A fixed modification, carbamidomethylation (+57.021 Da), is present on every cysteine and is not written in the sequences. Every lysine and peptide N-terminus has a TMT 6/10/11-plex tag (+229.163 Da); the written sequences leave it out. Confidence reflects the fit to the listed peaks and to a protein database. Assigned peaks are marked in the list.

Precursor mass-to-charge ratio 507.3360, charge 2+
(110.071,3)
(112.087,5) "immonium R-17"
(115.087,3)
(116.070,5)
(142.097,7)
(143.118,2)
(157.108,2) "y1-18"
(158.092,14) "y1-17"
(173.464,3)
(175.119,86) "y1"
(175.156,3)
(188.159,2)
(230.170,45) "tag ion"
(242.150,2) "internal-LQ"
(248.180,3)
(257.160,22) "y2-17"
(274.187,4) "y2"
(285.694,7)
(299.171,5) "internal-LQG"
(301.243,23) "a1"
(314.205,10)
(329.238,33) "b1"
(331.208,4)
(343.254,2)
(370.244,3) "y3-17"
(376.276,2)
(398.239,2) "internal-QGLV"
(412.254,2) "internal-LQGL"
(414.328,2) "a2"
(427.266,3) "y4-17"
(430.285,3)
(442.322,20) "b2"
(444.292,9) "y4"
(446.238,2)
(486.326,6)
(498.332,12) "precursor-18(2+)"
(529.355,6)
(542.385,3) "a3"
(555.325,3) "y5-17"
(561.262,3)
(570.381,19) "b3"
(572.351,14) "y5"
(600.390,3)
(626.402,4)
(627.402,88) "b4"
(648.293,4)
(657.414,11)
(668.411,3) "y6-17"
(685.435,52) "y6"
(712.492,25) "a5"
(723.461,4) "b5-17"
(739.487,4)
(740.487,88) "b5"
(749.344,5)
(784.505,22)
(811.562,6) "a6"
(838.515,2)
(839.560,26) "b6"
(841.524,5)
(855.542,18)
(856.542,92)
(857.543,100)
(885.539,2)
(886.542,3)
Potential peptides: {"VLQGLVR": "99%"}
PTMs: only the fixed ones | Explained intensity: 64% | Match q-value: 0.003 | Protein match: SH3b domain-containing protein (CTHT_0004310, G0RZV2) | Position in protein: 235-241 | Protein's organism: Chaetomium thermophilum | Order not fixed by the main ion series: none

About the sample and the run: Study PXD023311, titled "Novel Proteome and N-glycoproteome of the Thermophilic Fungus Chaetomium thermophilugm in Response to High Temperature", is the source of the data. Organism: Thermochaetoides thermophila. Recorded for this sample: strain: CGMCC 3.17990; material: mycelium; medium: CCM medium; time: 3 days growth; temperature: 30, 50 and 55 °C mixed in one TMT set; fraction: 18. Proteins were subjected to digestion with trypsin. MS/MS on Q Exactive Plus, fragmentation by HCD.